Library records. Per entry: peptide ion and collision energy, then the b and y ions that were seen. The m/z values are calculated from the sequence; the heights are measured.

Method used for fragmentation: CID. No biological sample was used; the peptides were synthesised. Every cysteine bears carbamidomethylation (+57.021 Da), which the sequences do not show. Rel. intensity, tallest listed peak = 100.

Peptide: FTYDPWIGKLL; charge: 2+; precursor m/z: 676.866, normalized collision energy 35
mz:245.186 | I:13 | assignment:y2
mz:249.123 | I:18 | assignment:b2
mz:373.281 | I:5 | assignment:y3
mz:412.187 | I:8 | assignment:b3
mz:413.763 | I:6 | assignment:y7 2+
mz:430.302 | I:54 | assignment:y4
mz:527.214 | I:76 | assignment:b4
mz:543.386 | I:33 | assignment:y5
mz:552.808 | I:11 | assignment:y9 2+
mz:554.777 | I:5 | assignment:b9 2+
mz:603.332 | I:8 | assignment:y10 2+
mz:611.319 | I:84 | assignment:b10 2+
mz:624.266 | I:12 | assignment:b5
mz:729.466 | I:5 | assignment:y6
mz:810.346 | I:29 | assignment:b6
mz:826.519 | I:100 | assignment:y7
mz:923.430 | I:52 | assignment:b7
mz:941.545 | I:17 | assignment:y8
mz:980.451 | I:4 | assignment:b8
mz:1104.609 | I:26 | assignment:y9
mz:1108.546 | I:37 | assignment:b9
mz:1221.630 | I:6 | assignment:b10

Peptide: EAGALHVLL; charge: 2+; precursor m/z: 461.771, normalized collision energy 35
mz:132.102 | I:33 | assignment:y1
mz:201.087 | I:10 | assignment:b2
mz:245.186 | I:38 | assignment:y2
mz:329.146 | I:5 | assignment:b4
mz:344.254 | I:10 | assignment:y3
mz:361.732 | I:29 | assignment:y7 2+
mz:396.224 | I:76 | assignment:b8 2+
mz:397.250 | I:5 | assignment:y8 2+
mz:481.313 | I:38 | assignment:y4
mz:594.397 | I:100 | assignment:y5
mz:678.357 | I:14 | assignment:b7
mz:722.456 | I:38 | assignment:y7
mz:791.441 | I:57 | assignment:b8

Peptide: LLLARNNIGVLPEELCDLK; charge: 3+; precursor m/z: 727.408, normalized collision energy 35
mz:260.197 | I:2 | assignment:y2
mz:375.224 | I:2 | assignment:y3
mz:454.787 | I:4 | assignment:b8 2+
mz:483.298 | I:3 | assignment:b9 2+
mz:502.242 | I:40 | assignment:y8 2+
mz:532.832 | I:32 | assignment:b10 2+
mz:535.254 | I:6 | assignment:y4
mz:558.784 | I:16 | assignment:y9 2+
mz:567.398 | I:6 | assignment:b5
mz:589.374 | I:68 | assignment:b11 2+
mz:636.829 | I:5 | assignment:y11 2+
mz:637.901 | I:4 | assignment:b12 2+
mz:648.339 | I:4 | assignment:y5
mz:693.371 | I:2 | assignment:y12 2+
mz:702.422 | I:4 | assignment:b13 2+
mz:766.943 | I:5 | assignment:b14 2+
mz:777.381 | I:4 | assignment:y6
mz:795.484 | I:3 | assignment:b7
mz:823.485 | I:8 | assignment:b15 2+
mz:903.501 | I:5 | assignment:b16 2+
mz:906.424 | I:3 | assignment:y7
mz:908.568 | I:5 | assignment:b8
mz:920.983 | I:4 | assignment:y16 2+
mz:961.014 | I:4 | assignment:b17 2+
mz:965.589 | I:4 | assignment:b9
mz:977.525 | I:13 | assignment:y17 2+
mz:1003.477 | I:100 | assignment:y8
mz:1017.556 | I:15 | assignment:b18 2+
mz:1064.657 | I:20 | assignment:b10
mz:1116.561 | I:11 | assignment:y9
mz:1177.742 | I:22 | assignment:b11
mz:1215.629 | I:1 | assignment:y10
mz:1272.650 | I:5 | assignment:y11